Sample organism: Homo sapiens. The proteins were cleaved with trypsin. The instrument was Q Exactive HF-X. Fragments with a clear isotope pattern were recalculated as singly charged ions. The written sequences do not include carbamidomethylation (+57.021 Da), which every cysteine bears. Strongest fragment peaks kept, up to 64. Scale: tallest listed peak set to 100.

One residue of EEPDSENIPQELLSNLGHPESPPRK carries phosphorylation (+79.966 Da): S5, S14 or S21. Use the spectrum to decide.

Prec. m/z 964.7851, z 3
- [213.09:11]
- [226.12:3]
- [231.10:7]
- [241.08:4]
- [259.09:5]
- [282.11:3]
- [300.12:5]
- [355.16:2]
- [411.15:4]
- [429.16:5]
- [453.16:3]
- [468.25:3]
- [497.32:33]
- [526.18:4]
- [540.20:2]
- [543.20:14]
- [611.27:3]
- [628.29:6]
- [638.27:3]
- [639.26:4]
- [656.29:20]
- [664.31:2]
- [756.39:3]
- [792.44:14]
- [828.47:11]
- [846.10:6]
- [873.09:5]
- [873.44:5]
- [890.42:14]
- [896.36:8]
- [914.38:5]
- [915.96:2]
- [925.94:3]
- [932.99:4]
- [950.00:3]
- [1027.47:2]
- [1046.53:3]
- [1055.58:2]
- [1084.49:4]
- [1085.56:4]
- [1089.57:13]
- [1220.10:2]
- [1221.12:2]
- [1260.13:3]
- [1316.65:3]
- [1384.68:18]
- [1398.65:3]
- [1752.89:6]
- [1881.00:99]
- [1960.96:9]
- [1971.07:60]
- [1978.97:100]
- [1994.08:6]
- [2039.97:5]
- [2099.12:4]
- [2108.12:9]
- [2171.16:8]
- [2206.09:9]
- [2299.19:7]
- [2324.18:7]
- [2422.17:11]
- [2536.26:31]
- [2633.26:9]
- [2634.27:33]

S21 is the site: EEPDSENIPQELLSNLGHPES(+79.97)PPRK. The fragment evidence, y7 at 890.42, y8 at 1027.47 and y9 at 1084.49, agrees with S21 but not with S14. y7 at 890.42, y17 at 1978.97 and y19 at 2206.09 will fit S21 but will not fit S5.

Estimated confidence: secure
Interpreted peaks:
y17: 1978.97
y17-H3PO4: 1881.00
y4: 497.32
y23: 2634.27
y23-H3PO4: 2536.26
int(PDSENI): 656.29
y7-H3PO4: 792.44
int(PDSEN): 543.20
y7: 890.42
int(PD): 213.09
y21: 2422.17
y17-H2O: 1960.96
y19: 2206.09
y19-H3PO4: 2108.12
b8-H2O: 896.36
y21-H3PO4: 2324.18
a2: 231.10
y18-H3PO4: 1994.08
b2: 259.09
int(EPDS): 429.16
int(PDS): 300.12
b8: 914.38
b2-H2O: 241.08
y9: 1084.49
b4-H2O: 453.16
int(PDS-H2O): 282.11
y12: 1398.65
int(PQ): 226.12
y18²⁺: 1046.53
int(IPQE): 468.25
b5-H2O: 540.20
y8: 1027.47
int(PQE): 355.16
y5: 664.31